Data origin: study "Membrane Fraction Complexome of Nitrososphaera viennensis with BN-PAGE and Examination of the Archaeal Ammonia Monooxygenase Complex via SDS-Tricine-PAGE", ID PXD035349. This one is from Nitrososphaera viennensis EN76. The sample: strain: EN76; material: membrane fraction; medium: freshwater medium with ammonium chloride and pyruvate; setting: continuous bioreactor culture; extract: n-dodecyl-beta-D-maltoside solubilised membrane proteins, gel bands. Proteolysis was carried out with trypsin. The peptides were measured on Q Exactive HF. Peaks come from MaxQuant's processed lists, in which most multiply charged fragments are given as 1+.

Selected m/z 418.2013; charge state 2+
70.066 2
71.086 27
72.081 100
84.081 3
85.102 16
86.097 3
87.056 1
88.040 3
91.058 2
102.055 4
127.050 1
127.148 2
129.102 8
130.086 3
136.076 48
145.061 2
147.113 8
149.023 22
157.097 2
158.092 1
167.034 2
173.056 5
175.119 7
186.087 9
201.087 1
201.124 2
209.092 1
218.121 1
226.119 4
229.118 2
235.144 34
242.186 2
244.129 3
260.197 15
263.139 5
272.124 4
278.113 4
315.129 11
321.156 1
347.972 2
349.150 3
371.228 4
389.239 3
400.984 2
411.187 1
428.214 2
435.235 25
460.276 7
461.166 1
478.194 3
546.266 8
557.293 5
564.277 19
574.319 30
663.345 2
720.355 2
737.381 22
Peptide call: DGVEPYR
Estimated confidence: very strong
Modifications: none
Formula: C36H54N10O13
Mass error: +1.0 ppm
Matched intensity: 48%
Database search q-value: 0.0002
Protein match: PKD domain-containing protein (NVIE_000510, A0A060HBT0)
Position in protein: 106-112
Taxon: Nitrososphaera viennensis
Labelled peaks: 70.066 [Imm-P]; 72.081 [Imm-V]; 88.040 [a1+]; 102.055 [Imm-E]; 129.102 [int. GV-CO]; 136.076 [Imm-Y]; 145.061 [a2+]; 157.097 [int. GV]; 158.092 [y1-NH3+]; 173.056 [b2+]; 175.119 [y1+]; 201.124 [int. VE-CO]; 229.118 [int. VE]; 244.129 [a3+]; 272.124 [b3+]; 321.156 [y2-NH3+]; 435.235 [y3+]; 546.266 [y4-H2O+]; 564.277 [y4+]; 663.345 [y5+]